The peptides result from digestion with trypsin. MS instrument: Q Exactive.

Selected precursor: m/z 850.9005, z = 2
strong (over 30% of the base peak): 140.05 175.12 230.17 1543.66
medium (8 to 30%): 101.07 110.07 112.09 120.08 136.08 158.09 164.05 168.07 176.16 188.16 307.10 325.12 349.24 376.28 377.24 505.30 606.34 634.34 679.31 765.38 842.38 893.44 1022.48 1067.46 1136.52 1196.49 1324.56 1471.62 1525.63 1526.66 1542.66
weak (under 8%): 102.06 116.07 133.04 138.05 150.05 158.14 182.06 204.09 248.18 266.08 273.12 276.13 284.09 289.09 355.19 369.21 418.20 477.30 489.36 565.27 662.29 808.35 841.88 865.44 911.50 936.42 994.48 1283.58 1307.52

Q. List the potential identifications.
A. (+229.16)-FQEMQENFQDR
Confidence: 0.99

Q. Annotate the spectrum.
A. 101.07 imm(Q) | 102.06 imm(E) | 112.09 imm(R-NH3) | 120.08 imm(F) | 158.09 y1-NH3+ | 175.12 y1+ | 230.17 tag ion | 273.12 y2-NH3+ | 276.13 internal FQ | 349.24 a1+ | 377.24 b1+ | 418.20 y3+ | 477.30 a2+ | 505.30 b2+ | 565.27 y4+ | 606.34 a3+ | 634.34 b3+ | 662.29 y5-NH3+ | 679.31 y5+ | 765.38 b4+ | 808.35 y6+ | 842.38 precursor-NH3++ | 865.44 a5+ | 893.44 b5+ | 936.42 y7+ | 1022.48 b6+ | 1067.46 y8+ | 1136.52 b7+ | 1196.49 y9+ | 1307.52 y10-NH3+ | 1324.56 y10+

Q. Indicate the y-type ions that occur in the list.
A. y1, y3, y4, y5, y6, y7, y8, y9 and y10.

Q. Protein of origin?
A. Ion transport domain-containing protein (NEMVEDRAFT_v1g248149, A7SYW3), residues 1112 to 1122.

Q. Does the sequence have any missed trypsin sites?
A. None.

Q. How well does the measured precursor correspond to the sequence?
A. The error is +2.2 ppm, given a calculated m/z of 850.8986.